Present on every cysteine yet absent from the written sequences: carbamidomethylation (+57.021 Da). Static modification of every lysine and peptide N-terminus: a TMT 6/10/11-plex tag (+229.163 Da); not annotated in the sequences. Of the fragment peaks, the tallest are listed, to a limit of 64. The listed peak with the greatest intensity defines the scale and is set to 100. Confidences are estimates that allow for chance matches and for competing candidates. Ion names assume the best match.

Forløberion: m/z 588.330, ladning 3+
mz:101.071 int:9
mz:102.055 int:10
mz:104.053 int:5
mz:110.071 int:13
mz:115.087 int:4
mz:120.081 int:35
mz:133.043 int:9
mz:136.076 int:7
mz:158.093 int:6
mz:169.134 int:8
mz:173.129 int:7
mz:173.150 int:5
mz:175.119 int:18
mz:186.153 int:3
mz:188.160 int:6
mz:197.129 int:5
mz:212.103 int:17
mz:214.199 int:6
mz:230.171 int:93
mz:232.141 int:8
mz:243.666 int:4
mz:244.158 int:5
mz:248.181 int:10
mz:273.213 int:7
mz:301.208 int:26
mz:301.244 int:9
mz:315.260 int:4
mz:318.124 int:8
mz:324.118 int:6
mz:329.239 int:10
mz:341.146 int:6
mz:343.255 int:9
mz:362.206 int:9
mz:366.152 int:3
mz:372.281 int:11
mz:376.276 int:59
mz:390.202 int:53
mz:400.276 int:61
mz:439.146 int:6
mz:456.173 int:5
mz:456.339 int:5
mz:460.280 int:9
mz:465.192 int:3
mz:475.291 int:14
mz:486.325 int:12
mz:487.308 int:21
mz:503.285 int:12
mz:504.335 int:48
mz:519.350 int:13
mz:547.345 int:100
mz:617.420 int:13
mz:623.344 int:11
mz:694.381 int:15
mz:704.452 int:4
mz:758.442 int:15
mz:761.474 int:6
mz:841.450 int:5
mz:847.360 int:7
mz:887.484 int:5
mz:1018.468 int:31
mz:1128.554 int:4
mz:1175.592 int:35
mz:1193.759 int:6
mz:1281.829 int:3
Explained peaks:
ion	m/z
y1 +K	376.276
y2 +Q	504.335
y3 +L	617.420
y4 +S	704.452
y5 +G	761.474
b1 +A	301.208
b2 +V	400.276
b3 +F	547.345
b5 +PN	758.442
b6 +E	887.484
y2-18	486.325
y2-17	487.308
y2-17^2	244.158
b9-18	1128.554
a1	273.213
a2	372.281
a3	519.350
int. PN	212.103
int. PNE	341.146
int. PNED	456.173
Q immonium	101.071
E immonium	102.055
F immonium	120.081
tag ion	230.171
Peptide candidates:
1) AVFPNEDGSLQK (confidence 0.99)
Formula: C73[13C]8H129N17[15N]2O24
Theoretical neutral mass: 1761.9667 Da
Matched intensity: 60%
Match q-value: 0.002
Organism: Homo sapiens
Cleavage: one end was not made by the enzyme
Residues whose order the peaks leave open: P4-N5

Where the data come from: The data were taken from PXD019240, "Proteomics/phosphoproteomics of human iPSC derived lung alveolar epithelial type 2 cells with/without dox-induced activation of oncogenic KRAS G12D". The origin of the sample is Homo sapiens. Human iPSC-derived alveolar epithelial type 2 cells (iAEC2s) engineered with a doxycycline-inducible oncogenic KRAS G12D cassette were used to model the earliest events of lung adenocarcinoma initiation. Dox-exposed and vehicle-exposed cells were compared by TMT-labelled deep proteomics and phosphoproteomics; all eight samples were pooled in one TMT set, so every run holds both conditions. Experimental condition: strain: iPSC line with NKX2-1 GFP and SFTPC tdTomato reporters; material: iPSC-derived alveolar epithelial type 2 cells; genotype: doxycycline-inducible KRAS G12D in AAVS1; extract: whole proteome; tmt mix: doxycycline vs vehicle. Digestion of the proteins employed trypsin. MS used: Q Exactive HF-X. The software merged each recognised isotope cluster into one peak at charge 1.